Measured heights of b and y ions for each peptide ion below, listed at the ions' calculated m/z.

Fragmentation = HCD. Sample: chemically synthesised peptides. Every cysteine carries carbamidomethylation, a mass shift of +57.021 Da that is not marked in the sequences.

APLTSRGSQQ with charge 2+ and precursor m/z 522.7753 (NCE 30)
147.076	629	y1
169.097	420	b2
282.181	120	b3
383.229	70	b4
438.730	60	y8++
449.741	60	b9++
487.257	999	y9++
575.290	40	y5
662.322	250	y6
763.369	789	y7
770.416	180	b8
876.453	599	y8
898.474	250	b9
973.506	50	y9

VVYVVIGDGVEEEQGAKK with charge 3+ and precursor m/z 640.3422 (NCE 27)
147.113	30	y1
199.144	400	b2
275.208	20	y2
362.207	370	b3
403.266	20	y4
461.276	100	b4
531.325	20	y5
537.775	50	y10++
560.344	30	b5
595.288	40	y11++
623.799	280	y12++
660.367	30	y6
680.341	470	y13++
729.875	769	y14++
779.410	340	y15++
789.410	40	y7
860.941	999	y16++
910.475	70	y17++
918.453	100	y8
1017.521	20	y9
1074.543	70	y10
1189.570	40	y11
1246.591	170	y12
1359.675	60	y13
1458.743	20	y14

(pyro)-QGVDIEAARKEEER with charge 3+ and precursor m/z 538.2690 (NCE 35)
169.061	20	b2
175.119	150	y1
268.129	100	b3
304.162	60	y2
383.156	270	b4
423.725	30	y6++
433.204	30	y3
459.244	80	y7++
494.762	450	y8++
496.240	20	b5
559.283	999	y9++
615.826	410	y10++
673.339	569	y11++
690.342	40	y5
722.873	20	y12++
751.384	20	y13++
846.443	60	y6